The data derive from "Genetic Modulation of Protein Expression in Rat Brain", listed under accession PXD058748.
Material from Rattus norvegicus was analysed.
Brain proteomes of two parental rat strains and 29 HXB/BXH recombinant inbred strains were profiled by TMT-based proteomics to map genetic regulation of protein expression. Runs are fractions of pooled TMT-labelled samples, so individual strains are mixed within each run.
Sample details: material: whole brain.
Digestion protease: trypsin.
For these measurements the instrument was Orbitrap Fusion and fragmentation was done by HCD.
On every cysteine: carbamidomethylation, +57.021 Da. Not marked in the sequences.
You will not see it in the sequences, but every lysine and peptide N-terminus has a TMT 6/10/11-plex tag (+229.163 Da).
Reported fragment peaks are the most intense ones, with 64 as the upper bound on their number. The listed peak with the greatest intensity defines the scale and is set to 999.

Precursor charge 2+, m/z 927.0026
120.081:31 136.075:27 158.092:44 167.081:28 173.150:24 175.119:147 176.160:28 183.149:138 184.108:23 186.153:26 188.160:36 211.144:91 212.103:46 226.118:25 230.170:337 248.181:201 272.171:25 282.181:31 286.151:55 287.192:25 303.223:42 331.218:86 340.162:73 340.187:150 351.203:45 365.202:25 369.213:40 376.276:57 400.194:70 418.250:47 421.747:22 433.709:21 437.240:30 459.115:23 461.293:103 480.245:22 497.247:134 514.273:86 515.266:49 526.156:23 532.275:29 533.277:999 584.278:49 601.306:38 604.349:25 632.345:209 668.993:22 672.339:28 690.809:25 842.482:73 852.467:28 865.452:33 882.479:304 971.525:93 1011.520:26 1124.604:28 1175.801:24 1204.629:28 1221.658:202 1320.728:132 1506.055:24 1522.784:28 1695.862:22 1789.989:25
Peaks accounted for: 175.12 y1 +R, 514.27 y4 +PNQ, 601.31 y5 +S, 672.34 y6 +A, 882.48 y8 +PL, 1011.52 y9 +E, 1124.60 y10 +L, 1221.66 y11 +P, 1320.73 y12 +V, 1522.78 y14 +SD, 331.22 b1 +T, 418.25 b2 +S, 533.28 b3 +D, 632.35 b4 +V, 842.48 b6 +PL, 971.53 b7 +E, 158.09 y1-NH3, 286.15 y2-NH3, 400.19 y3-NH3, 497.25 y4-NH3, 584.28 y5-NH3, 865.45 y8-NH3, 1204.63 y11-NH3, 515.27 b3-H2O, 303.22 a1, 604.35 a4, 183.15 internal PL-CO, 184.11 internal PN-CO, 211.14 internal PL, 212.10 internal PN, 282.18 internal PLA, 340.16 internal PNQ, 340.19 internal PLE, 369.21 internal PLAS, 437.24 internal PLEP, 230.17 tag ion
Best candidate: TSDVPLEPLASPNQR - 99%
Modified residues: only the fixed ones; Molecular formula: C77[13C]4H134N21[15N]O27; Error: +0.7 ppm; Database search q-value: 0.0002; Precursor neutral mass: 1851.991 Da; Residues whose order the peaks leave open: P8-L9, P12-Q14